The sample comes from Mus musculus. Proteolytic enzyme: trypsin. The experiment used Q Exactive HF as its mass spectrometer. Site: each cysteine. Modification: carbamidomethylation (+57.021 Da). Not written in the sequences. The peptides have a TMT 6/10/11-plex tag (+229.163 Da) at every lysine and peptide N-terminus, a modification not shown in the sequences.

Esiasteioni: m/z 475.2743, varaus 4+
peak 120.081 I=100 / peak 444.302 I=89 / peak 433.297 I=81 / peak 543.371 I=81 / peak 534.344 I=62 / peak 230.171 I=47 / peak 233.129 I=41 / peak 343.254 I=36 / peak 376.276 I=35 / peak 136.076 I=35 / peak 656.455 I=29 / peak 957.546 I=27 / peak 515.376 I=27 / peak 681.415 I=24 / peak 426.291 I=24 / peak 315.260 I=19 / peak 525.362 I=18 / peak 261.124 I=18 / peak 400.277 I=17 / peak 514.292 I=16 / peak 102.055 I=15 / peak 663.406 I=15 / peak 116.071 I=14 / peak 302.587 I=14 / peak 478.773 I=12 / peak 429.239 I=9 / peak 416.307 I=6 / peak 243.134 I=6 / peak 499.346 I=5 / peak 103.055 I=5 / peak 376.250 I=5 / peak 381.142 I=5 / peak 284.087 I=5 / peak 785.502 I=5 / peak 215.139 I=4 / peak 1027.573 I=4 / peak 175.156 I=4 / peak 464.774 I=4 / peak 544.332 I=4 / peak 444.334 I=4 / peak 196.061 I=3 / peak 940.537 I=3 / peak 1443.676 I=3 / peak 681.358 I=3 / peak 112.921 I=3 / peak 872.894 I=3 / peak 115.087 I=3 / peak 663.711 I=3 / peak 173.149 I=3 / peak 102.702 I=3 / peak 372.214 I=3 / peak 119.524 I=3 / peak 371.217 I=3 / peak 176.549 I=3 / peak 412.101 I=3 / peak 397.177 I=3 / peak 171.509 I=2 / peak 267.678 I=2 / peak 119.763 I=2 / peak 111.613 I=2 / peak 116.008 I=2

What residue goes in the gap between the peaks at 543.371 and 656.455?
Spacing 113.084 -> leucine or isoleucine (L/I), residue mass 113.084.

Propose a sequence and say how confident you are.
LTVLEGDPYFTGK (near certain)

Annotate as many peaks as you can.
immonium E at 102.055; immonium F at 120.081; immonium Y at 136.076; int. LE-CO at 215.139; tag ion at 230.171; int. PY-CO at 233.129; int. LE at 243.134; int. PY at 261.124; y3(2+) at 267.678; a1 at 315.260; b1 at 343.254; y1 at 376.276; a2 at 416.307; b2-H2O at 426.291; y2 at 433.297; b2 at 444.302; a3 at 515.376; b3-H2O at 525.362; y3 at 534.344; b3 at 543.371; b4 at 656.455; y4-H2O at 663.406; y4 at 681.415; b5 at 785.502; b7 at 957.546

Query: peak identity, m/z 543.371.
The ion b3 accounts for m/z 543.371: the first 3 residues (LTV), charge 1+.

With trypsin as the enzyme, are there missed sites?
No missed sites.

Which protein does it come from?
Titin (Ttn, A2ASS6), residues 13800 to 13812.